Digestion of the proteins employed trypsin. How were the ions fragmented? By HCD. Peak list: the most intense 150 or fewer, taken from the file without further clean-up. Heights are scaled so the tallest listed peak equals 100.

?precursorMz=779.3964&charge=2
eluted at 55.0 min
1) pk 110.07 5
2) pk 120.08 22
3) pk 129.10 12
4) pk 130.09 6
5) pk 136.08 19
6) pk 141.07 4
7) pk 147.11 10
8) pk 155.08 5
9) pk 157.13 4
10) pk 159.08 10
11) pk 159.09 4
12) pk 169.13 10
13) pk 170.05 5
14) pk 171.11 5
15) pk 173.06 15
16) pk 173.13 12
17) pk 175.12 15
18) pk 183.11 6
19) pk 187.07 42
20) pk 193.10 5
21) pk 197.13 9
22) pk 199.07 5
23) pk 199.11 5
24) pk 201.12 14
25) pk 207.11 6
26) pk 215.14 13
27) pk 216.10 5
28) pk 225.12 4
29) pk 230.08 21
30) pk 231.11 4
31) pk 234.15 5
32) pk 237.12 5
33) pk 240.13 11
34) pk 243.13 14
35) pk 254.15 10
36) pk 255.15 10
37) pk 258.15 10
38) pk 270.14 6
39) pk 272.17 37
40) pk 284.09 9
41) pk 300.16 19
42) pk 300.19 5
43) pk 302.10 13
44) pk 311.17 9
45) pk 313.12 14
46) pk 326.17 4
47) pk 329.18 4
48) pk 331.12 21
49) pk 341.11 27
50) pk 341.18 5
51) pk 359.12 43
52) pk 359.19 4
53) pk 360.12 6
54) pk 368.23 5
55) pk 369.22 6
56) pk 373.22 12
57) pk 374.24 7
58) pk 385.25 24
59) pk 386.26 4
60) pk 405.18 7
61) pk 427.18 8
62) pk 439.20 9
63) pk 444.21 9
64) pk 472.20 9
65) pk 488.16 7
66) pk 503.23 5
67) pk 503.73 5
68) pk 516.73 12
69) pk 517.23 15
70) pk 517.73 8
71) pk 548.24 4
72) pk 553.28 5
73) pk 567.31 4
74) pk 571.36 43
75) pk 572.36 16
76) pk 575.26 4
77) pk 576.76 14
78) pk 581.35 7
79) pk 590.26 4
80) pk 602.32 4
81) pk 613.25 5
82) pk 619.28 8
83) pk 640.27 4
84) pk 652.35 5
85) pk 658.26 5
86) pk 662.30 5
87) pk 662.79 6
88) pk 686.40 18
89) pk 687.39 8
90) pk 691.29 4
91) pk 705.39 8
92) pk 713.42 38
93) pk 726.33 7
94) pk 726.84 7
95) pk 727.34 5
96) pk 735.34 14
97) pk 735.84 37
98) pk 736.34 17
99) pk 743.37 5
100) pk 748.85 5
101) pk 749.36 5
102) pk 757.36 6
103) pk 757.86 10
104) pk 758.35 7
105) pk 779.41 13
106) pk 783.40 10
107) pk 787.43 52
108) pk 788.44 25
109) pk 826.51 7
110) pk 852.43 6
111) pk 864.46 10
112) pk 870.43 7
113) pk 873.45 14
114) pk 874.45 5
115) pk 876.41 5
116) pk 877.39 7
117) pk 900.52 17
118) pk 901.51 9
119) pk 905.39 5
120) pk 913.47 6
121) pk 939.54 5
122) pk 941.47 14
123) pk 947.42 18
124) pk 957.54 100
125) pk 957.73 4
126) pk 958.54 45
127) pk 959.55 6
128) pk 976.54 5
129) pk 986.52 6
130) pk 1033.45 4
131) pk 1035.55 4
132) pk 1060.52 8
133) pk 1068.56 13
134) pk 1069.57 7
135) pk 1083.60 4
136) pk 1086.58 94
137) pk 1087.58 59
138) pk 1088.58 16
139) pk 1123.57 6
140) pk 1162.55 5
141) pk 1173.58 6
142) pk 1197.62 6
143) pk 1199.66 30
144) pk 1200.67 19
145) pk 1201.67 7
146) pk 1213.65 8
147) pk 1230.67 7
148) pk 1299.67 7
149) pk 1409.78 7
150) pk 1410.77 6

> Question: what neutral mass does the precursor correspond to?
1556.778 Da, where the mass equals 2 times (m/z − 1.00728).

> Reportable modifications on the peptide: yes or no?
Nope.

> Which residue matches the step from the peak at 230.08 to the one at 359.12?
Measured gap 129.04 versus residue mass 129.04: a match to glutamate (E).

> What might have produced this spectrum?
GDGEIEGLTDSVLPR 0.99

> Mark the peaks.
175.12: y1
272.17: y2
385.25: y3
571.36: y5
787.43: y7
900.52: y8
957.54: y9
1086.58: y10
1199.66: y11
173.06: b2
230.08: b3
359.12: b4
472.20: b5
658.26: b7
255.15: y2-NH3
368.23: y3-NH3
1068.56: y10-H2O
341.11: b4-H2O
331.12: a4
444.21: a5
159.08: GE-CO internal
171.11: GL internal
187.07: GE internal
197.13: LT-H2O internal
215.14: LT internal
225.12: EI-H2O internal
243.13: EI internal
284.09: DGE-H2O internal
300.16: GEI internal
302.10: DGE internal
360.12: b4 isotope
386.26: y3 isotope
788.44: y7 isotope
901.51: y8 isotope
958.54: y9 isotope
959.55: y9 2nd isotope
1069.57: y10-H2O isotope
1087.58: y10 isotope
1088.58: y10 2nd isotope

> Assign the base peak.
At m/z 957.54 the ion is y9, which denotes the last 9 residues (GLTDSVLPR), charge 1+.

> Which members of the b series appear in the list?
b2, b3, b4, b5 and b7.